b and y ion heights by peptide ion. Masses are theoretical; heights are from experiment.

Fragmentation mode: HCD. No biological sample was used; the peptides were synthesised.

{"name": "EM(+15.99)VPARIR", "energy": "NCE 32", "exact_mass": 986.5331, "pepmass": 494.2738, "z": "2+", "Mz": [175.119, 277.085, 288.203, 306.701, 356.235, 376.154, 429.753, 515.341, 612.394, 700.345, 711.462, 813.429], "i": [56.2, 54.9, 8.5, 72.3, 28.3, 9.5, 39.8, 3.7, 100.0, 7.8, 15.3, 11.2], "label": ["y1", "b2", "y2", "y5++", "y6++", "b3", "y7++", "y4", "y5", "b6", "y6", "b7"]}

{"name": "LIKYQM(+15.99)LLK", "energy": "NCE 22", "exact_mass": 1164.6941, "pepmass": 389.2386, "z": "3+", "Mz": [147.113, 227.175, 260.197, 260.662, 323.700, 373.281, 397.217, 406.223, 453.760, 470.270, 510.302, 520.316, 526.812, 646.392, 648.375, 793.428, 811.438, 906.512, 939.533], "i": [6.7, 5.8, 2.3, 0.2, 0.5, 2.4, 2.1, 1.3, 1.5, 100.0, 0.2, 3.0, 95.2, 0.5, 3.0, 3.8, 17.5, 2.3, 0.7], "label": ["y1", "b2", "y2", "y4++", "b5++", "y3", "b6++", "y6++", "b7++", "y7++", "b8++", "y4", "y8++", "b5", "y5", "b6", "y6", "b7", "y7"]}

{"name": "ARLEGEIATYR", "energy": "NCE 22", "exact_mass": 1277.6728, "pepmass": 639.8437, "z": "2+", "Mz": [175.119, 228.146, 470.272, 471.256, 623.351, 656.336, 809.415, 1051.542, 1104.568], "i": [75.9, 36.9, 97.8, 23.5, 100.0, 80.7, 99.1, 83.4, 38.2], "label": ["y1", "b2", "b4", "b9++", "y5", "b6", "y7", "y9", "b10"]}

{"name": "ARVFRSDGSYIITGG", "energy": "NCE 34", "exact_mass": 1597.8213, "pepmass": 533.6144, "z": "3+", "Mz": [133.061, 228.146, 234.108, 315.695, 359.211, 416.725, 445.236, 488.752, 570.283, 626.825, 683.367, 733.891, 1139.559, 1252.643], "i": [22.8, 0.8, 19.5, 1.1, 0.6, 14.0, 0.8, 8.2, 69.3, 100.0, 31.3, 5.8, 1.4, 0.9], "label": ["y2", "b2", "y3", "b5++", "b6++", "b7++", "b8++", "b9++", "b10++", "b11++", "b12++", "b13++", "b10", "b11"]}

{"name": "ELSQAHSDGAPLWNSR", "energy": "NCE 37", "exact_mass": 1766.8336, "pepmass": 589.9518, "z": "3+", "Mz": [175.119, 243.134, 262.151, 376.194, 386.709, 562.273, 620.297, 655.815, 675.357, 763.361, 772.410, 843.447, 900.469, 925.401, 996.438, 1015.496, 1102.528, 1239.587, 1310.624], "i": [10.9, 3.5, 6.9, 22.0, 17.5, 100.0, 13.1, 1.4, 55.8, 4.7, 67.3, 1.5, 17.4, 3.5, 6.7, 8.4, 24.1, 5.7, 2.2], "label": ["y1", "b2", "y2", "y3", "y6++", "y4", "y11++", "y12++", "y5", "y14++", "y6", "y7", "y8", "b9", "b10", "y9", "y10", "y11", "y12"]}

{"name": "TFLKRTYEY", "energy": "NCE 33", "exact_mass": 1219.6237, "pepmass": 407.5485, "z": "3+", "Mz": [182.081, 249.123, 430.219, 455.761, 486.761, 520.282, 560.295, 646.404, 731.336, 859.431, 910.515, 972.515], "i": [100.0, 35.1, 3.9, 22.8, 10.7, 5.3, 6.6, 5.0, 10.6, 21.7, 6.9, 4.8], "label": ["y1", "b2", "y6++", "b7++", "y7++", "b8++", "y8++", "b5", "y5", "y6", "b7", "y7"]}

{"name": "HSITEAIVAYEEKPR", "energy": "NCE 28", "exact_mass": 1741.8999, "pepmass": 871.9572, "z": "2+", "Mz": [225.098, 272.172, 338.182, 400.267, 439.230, 568.273, 639.310, 752.394, 803.428, 821.415, 851.462, 892.452, 991.521, 1104.605, 1175.642, 1405.732, 1518.816, 1605.848], "i": [97.9, 61.5, 33.6, 47.8, 29.2, 30.5, 34.9, 31.2, 41.7, 54.6, 41.6, 100.0, 85.3, 68.5, 67.1, 65.2, 63.6, 32.5], "label": ["b2", "y2", "b3", "y3", "b4", "b5", "b6", "b7", "y14++", "y6", "b8", "y7", "y8", "y9", "y10", "y12", "y13", "y14"]}